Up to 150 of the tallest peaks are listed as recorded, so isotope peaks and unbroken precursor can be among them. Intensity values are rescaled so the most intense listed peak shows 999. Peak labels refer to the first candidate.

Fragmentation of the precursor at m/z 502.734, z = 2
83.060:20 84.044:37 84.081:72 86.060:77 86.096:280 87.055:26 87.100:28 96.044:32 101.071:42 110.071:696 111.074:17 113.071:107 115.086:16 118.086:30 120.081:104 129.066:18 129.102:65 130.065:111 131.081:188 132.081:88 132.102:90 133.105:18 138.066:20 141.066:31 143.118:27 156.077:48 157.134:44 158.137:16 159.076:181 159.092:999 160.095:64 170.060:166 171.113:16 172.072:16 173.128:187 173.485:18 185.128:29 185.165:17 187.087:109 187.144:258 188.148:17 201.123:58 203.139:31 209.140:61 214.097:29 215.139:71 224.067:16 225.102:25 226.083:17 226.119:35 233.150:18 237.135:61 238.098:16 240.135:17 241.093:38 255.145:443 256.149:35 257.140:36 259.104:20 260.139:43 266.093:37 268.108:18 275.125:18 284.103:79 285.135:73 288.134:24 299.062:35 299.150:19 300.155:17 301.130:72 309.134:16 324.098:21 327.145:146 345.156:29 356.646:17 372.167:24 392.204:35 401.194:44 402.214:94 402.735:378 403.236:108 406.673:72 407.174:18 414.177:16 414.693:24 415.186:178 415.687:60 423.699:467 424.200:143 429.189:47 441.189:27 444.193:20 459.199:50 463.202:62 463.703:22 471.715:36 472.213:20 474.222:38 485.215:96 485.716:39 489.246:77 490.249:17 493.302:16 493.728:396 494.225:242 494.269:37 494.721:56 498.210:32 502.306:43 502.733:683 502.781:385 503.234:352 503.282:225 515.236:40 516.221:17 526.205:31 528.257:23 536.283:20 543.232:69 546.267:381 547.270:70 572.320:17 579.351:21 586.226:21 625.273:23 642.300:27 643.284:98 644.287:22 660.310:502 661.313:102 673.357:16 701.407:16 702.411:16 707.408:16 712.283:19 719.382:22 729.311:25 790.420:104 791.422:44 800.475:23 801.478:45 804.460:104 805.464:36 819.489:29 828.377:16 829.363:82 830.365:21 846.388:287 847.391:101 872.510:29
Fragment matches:
mz,ion
118.086,y1+ +V
255.145,y2+ +H
402.214,y3+ +F
489.246,y4+ +S
546.267,y5+ +G
660.310,y6+ +N
846.388,y7+ +W
423.699,y7++
474.222,y8++ +T
159.076,b2+ +GT
345.156,b3+ +W
459.199,b4+ +N
516.221,b5+ +G
444.193,b8++ +SFH
237.135,y2-H2O+
528.257,y5-H2O+
642.300,y6-H2O+
643.284,y6-NH3+
828.377,y7-H2O+
829.363,y7-NH3+
414.693,y7-H2O++
415.186,y7-NH3++
141.066,b2-H2O+
327.145,b3-H2O+
441.189,b4-H2O+
498.210,b5-H2O+
586.226,b6-NH3+
131.081,a2+
493.728,p-H2O++
502.733,p++
172.072,NG internal
241.093,NGS-H2O internal
257.140,FH-CO internal
259.104,NGS internal
260.139,TW-CO internal
285.135,FH internal
288.134,TW internal
301.130,WN internal
372.167,SFH internal
429.189,GSFH internal
87.055,imm(N)
110.071,imm(H)
120.081,imm(F)
159.092,imm(W)
111.074,imm(H) M+1
160.095,imm(W) M+1
256.149,y2+ M+1
415.687,y7-NH3++ M+1
424.200,y7++ M+1
490.249,y4+ M+1
494.225,p-H2O++ M+1
503.234,p++ M+1
547.270,y5+ M+1
644.287,y6-NH3+ M+1
661.313,y6+ M+1
830.365,y7-NH3+ M+1
847.391,y7+ M+1
Putative peptide: GTWNGSFHV (confidence 99%)
PTMs: none
Elemental formula: C46H61N13O13
Share of listed intensity explained: 61%
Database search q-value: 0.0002
From protein: Pappalysin-1 (PAPPA, Q13219)
Taxon: Homo sapiens

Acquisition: This sample is of Homo sapiens origin. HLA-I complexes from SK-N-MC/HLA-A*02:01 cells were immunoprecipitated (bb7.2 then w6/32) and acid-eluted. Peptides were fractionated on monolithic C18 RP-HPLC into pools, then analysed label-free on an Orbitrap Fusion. Experimental condition: run type: fraction series; strain: SK-N-MC expressing HLA-A*02:01; material: cells; health: Ewing sarcoma; treatment: interferon gamma; dose: 100 IU/mL; time: 24 h; extract: HLA class I peptides (bb7.2 immunoprecipitation); fraction: 1. Data were acquired on peptides that had not been treated with a protease. Tandem mass spectra were obtained on Orbitrap Fusion by means of HCD fragmentation.